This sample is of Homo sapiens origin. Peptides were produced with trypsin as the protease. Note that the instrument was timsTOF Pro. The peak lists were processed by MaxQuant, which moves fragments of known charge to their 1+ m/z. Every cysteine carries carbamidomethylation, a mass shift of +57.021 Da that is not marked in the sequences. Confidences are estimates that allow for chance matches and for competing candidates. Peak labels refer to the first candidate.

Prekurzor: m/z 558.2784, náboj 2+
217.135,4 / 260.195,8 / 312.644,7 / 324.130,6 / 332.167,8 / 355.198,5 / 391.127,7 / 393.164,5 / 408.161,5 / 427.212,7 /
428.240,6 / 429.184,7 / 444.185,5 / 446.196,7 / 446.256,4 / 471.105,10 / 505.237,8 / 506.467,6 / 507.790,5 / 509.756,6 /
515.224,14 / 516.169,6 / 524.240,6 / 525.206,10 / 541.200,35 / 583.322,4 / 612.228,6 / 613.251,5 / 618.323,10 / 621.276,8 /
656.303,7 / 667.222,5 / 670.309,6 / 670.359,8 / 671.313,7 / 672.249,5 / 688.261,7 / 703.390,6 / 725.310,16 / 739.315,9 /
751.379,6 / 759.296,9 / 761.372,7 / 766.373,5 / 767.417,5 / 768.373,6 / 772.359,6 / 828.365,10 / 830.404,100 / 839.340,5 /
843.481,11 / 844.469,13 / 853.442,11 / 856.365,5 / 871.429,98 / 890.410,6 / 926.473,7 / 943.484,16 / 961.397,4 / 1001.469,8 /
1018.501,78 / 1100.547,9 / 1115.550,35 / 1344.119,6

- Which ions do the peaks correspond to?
  217.135 (a2) | 260.195 (y2) | 324.130 (internal HN(deam)A) | 332.167 (b3) | 393.164 (b7^2) | 427.212 (y8-18^2) | 429.184 (b4-17) | 446.196 (b4) | 446.256 (y4) | 509.756 (y9^2) | 515.224 (b5-18) | 583.322 (y5) | 670.359 (y6) | 766.373 (y7-18) | 828.365 (a8) | 839.340 (b8-17) | 856.365 (b8) | 871.429 (y8) | 1001.469 (y9-17) | 1018.501 (y9) | 1115.550 (parent)

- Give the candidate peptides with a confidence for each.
  PFSNSHN(deam)ALK [0.95]

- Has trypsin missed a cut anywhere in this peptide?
  No, none.

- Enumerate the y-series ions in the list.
  y2, y4, y5, y6, y8 and y9.